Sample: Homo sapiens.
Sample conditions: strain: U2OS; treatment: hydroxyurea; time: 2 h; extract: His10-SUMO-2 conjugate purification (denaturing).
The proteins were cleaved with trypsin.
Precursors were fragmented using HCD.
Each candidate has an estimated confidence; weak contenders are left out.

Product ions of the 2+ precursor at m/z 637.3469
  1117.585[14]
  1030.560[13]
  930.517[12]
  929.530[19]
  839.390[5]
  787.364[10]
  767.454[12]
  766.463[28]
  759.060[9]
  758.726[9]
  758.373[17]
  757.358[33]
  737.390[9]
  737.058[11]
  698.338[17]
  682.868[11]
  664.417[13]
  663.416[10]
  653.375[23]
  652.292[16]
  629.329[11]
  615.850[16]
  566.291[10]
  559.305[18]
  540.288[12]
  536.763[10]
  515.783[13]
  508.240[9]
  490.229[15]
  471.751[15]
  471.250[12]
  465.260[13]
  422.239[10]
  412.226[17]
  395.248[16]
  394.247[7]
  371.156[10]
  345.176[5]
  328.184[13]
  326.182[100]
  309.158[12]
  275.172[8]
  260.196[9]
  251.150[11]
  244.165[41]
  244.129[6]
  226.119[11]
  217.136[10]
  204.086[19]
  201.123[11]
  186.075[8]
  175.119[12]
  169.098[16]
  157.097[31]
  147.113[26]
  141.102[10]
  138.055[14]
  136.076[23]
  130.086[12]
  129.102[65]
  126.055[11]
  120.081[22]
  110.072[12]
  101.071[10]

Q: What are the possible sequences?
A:
1. (carb)-LSTYLIQHQK (very high)

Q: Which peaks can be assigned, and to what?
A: y1 = 147.113, y2 = 275.172, y3 = 412.226, y4 = 540.288, y5 = 653.375, y6 = 766.463, y7 = 929.530, y7 2+ = 465.260, y8 = 1030.560, y8 2+ = 515.783, y9 = 1117.585, y9 2+ = 559.305, b1 = 157.097, b2 = 244.129, b3 = 345.176, b4 = 508.240, y1-NH3 = 130.086, b2-H2O = 226.119, b4-H2O = 490.229, a1 = 129.102, immonium Q = 101.071, immonium H = 110.072, immonium Y = 136.076

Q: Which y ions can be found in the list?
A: y1, y2, y3, y4, y5, y6, y7, y8 and y9.

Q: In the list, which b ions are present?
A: b1, b2, b3 and b4.

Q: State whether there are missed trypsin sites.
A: The peptide contains none.

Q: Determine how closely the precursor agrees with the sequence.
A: Against the calculated m/z of 637.3486, the error is -2.7 ppm.